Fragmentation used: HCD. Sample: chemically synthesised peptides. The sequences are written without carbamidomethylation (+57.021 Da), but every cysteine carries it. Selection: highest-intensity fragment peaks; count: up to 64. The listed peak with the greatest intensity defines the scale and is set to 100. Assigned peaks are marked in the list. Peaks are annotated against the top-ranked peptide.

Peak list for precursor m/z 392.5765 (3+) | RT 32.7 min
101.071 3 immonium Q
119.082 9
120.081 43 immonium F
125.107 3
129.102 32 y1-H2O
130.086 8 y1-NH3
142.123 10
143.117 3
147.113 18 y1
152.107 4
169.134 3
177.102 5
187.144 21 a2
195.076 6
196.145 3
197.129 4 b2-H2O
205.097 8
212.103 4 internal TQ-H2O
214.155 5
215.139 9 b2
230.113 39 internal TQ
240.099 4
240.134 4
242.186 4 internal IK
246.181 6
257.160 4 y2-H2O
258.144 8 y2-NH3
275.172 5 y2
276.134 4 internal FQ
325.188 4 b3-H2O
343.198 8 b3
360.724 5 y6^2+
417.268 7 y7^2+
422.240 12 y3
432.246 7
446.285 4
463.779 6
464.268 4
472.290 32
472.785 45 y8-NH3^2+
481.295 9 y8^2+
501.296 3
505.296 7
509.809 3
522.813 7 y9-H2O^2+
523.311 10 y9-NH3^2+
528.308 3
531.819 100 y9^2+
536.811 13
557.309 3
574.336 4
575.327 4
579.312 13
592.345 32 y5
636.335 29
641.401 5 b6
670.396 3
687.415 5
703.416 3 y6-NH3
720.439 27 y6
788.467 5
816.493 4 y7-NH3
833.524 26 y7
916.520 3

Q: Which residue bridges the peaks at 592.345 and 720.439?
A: The gap equals 128.094 and corresponds to lysine (K), which has a residue mass of 128.095.

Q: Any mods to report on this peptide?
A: None.

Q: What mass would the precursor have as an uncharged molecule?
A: 1174.708 Da, where the mass equals 3 times (m/z − 1.00728).

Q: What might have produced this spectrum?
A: LTQIKGLFQK
Est. probability: 0.99
Other candidates: n/a